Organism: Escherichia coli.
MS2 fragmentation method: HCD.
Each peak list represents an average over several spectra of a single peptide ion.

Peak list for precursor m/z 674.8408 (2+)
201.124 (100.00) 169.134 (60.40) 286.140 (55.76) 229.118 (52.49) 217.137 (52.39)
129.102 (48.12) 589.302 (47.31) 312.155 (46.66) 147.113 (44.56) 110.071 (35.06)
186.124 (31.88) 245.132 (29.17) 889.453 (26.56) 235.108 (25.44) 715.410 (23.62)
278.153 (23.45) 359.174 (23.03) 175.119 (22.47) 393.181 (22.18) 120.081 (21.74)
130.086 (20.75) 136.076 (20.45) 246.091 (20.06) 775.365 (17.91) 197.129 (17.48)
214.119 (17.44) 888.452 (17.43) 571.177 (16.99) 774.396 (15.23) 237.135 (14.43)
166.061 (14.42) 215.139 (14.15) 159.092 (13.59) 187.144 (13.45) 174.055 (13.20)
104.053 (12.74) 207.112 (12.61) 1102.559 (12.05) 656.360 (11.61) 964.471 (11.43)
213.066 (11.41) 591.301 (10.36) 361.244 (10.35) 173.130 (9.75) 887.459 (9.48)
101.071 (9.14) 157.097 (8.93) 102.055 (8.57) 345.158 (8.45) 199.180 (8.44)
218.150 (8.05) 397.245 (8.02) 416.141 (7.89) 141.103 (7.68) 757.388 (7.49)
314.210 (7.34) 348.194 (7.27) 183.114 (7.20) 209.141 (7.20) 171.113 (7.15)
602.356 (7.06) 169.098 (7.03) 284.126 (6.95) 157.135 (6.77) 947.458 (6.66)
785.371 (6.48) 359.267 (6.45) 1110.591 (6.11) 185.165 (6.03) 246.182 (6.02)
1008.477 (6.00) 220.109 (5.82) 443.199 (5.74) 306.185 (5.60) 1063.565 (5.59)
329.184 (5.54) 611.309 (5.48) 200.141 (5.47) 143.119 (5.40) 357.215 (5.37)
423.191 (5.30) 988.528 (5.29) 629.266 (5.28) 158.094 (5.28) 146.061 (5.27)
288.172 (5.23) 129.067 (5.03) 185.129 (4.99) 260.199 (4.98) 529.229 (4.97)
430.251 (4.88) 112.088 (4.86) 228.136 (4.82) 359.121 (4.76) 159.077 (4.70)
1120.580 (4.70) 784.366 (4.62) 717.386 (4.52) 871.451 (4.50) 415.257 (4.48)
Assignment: DLGVW(kyn)GDQDLVK
Conf.: 99%
PTMs: oxidation to kynurenine on W5; Calculated monoisotopic mass: 1347.6670 Da; Explained intensity: 30%; From protein: Putative outer membrane porin protein NmpC (nmpC, P21420); Protein positions: 304-315; Order taken from the database: D1-L2, Q8-D9
Marked peaks: 147.113 [y1], 246.182 [y2], 359.267 [y3], 602.356 [y5], 717.386 [y6], 774.396 [y7], 964.471 [y8], 1063.565 [y9], 1120.580 [y10], 229.118 [b2], 286.140 [b3], 129.102 [y1-H2O], 130.086 [y1-NH3], 757.388 [y7-NH3], 947.458 [y8-NH3], 1102.559 [y10-H2O], 201.124 [a2], 359.121 [internal DQD], 416.141 [internal GDQD], 101.071 [imm. Q], 159.092 [imm. W]